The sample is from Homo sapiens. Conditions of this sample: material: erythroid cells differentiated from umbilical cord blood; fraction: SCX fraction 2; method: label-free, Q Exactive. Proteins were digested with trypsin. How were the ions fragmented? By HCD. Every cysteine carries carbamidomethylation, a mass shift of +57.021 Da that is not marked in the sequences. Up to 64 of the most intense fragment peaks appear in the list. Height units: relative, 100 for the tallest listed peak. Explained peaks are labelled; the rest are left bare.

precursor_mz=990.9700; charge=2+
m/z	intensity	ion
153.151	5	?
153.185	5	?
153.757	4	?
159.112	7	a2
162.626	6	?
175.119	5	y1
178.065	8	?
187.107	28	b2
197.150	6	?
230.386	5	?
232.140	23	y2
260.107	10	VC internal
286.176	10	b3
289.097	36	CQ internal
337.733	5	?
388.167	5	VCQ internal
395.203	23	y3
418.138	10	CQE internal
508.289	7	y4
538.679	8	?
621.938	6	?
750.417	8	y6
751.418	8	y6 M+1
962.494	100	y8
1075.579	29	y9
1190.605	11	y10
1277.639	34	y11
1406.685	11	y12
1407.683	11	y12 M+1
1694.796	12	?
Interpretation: SVVCQESDLPDELLYGR via the M+1 peak
Match confidence: 85%
Next best: n/a
Calculated mass: 1978.9306 Da | Matched intensity: 84% | Protein: LanC-like protein 2 (LANCL2, Q9NS86) | Taxon: Homo sapiens | Precursor neutral mass: 1979.925 Da (M+1 peak) | Residues whose order the peaks leave open: S1-V2, C4-Q5, P10-D11, E12-L13